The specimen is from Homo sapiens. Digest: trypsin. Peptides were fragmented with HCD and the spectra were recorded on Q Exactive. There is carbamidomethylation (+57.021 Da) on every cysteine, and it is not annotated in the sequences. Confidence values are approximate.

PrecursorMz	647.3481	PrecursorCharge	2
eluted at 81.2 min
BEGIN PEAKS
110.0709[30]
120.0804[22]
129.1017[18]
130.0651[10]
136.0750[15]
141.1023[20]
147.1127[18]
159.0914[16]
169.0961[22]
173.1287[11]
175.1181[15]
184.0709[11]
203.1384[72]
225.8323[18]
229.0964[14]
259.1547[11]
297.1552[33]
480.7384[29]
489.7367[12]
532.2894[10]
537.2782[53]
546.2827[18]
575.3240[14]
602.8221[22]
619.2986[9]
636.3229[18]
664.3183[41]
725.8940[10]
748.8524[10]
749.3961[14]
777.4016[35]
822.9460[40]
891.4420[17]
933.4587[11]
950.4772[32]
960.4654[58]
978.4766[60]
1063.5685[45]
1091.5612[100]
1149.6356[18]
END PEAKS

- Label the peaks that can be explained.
  203.1384 = y2 | 664.3183 = b5 | 777.4016 = b6 | 891.4420 = b8 | 978.4766 = b9 | 489.7367 = b9²⁺ | 1091.5612 = b10 | 546.2827 = b10²⁺ | 602.8221 = b11²⁺ | 960.4654 = b9-H2O | 480.7384 = b9-H2O²⁺ | 537.2782 = b10-H2O²⁺ | 636.3229 = a5 | 950.4772 = a9 | 1063.5685 = a10 | 120.0804 = F immonium | 159.0914 = W immonium

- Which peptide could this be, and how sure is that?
  RFSSWIGGSILA
How sure: 0.99
Alternative assignments: n/a

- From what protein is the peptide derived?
  Actin-like protein 6A (ACTL6A, O96019), residues 390 to 401.

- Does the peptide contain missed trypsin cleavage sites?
  The number of missed sites is 1: after R1.